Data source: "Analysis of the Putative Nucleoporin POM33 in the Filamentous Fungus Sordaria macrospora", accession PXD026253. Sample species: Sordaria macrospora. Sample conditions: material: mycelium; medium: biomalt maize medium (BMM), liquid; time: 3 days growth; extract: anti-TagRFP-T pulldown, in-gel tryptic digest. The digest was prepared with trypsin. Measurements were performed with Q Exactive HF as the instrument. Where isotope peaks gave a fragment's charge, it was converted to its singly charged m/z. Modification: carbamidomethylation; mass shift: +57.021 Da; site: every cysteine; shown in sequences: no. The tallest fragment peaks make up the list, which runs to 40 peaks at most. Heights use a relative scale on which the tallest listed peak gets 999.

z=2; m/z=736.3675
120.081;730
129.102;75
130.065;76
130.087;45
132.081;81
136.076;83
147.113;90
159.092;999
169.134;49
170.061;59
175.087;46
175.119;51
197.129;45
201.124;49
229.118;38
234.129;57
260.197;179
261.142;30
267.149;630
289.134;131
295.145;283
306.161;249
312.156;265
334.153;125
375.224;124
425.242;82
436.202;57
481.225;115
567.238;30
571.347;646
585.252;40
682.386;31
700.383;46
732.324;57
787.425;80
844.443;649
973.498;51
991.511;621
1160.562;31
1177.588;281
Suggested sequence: FFWFGSEPVDLK, probability 99%
Modifications: none | Error: +1.4 ppm | Explained intensity: 89% | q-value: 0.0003 | Species: Sordaria macrospora | Measured neutral mass: 1470.720 Da | Residues whose order the peaks leave open: P8-V9
What each peak is:
120.08 imm F
129.10 y1-H2O
130.09 y1-NH3
147.11 y1
159.09 imm W
169.13 int(PV-CO)
197.13 int(PV)
201.12 int(DL-CO)
229.12 int(DL)
260.20 y2
267.15 a2
295.15 b2
306.16 int(FW-CO)
312.16 int(PVD)
334.15 int(FW)
375.22 y3
425.24 int(PVDL)
481.23 b3
571.35 y5
700.38 y6
787.43 y7
844.44 y8
973.50 y9-H2O
991.51 y9
1160.56 y10-NH3
1177.59 y10